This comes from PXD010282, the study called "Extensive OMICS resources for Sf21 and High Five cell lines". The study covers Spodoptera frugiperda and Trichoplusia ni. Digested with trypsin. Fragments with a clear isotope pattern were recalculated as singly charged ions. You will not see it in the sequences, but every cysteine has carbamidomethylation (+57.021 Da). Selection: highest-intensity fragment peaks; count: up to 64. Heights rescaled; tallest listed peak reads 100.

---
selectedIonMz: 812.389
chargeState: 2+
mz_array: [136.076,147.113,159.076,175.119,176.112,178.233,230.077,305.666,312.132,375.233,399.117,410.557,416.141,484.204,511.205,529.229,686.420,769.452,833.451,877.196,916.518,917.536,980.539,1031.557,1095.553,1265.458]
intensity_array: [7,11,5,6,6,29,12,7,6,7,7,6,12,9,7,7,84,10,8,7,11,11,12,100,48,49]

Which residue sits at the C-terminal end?
Residue: arginine (R).

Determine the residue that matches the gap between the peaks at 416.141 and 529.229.
The observed gap, 113.088, agrees with the residue mass of leucine or isoleucine (L/I), 113.084.

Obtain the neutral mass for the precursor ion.
M = (m/z − 1.00728) × 2 = 1622.763 Da.

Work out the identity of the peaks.
175.119 is y1; 375.233 is y3; 686.420 is y6; 833.451 is y7; 980.539 is y8; 1095.553 is y9; 416.141 is b4; 529.229 is b5; 769.452 is y7-64; 1031.557 is y9-64; 399.117 is b4-17; 511.205 is b5-18; 159.076 is a2; 230.077 is int(DN)

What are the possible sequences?
ADDNIDFM[+15.9949]PTILSR (prob. 99%)